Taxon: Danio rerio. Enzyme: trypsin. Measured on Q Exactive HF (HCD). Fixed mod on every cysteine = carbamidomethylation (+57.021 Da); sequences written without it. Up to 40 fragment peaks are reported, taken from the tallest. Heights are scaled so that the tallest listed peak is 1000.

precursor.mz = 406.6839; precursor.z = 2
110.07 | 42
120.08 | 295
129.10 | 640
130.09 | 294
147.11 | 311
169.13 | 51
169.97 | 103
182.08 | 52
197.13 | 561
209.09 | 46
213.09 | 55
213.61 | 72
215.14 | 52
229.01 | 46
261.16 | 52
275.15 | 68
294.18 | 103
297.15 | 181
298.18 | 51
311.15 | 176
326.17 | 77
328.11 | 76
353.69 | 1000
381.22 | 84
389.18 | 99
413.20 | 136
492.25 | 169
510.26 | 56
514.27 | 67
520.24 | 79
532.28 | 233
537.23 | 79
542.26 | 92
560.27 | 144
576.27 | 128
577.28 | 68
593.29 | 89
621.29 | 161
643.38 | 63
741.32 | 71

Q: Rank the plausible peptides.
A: AGFM(+15.99)EGGK, 0.99

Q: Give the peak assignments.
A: y1+ 147.11, y3+ 261.16, y5+ 537.23, y7+ 741.32, y1-H2O+ 129.10, y1-NH3+ 130.09, immonium F 120.08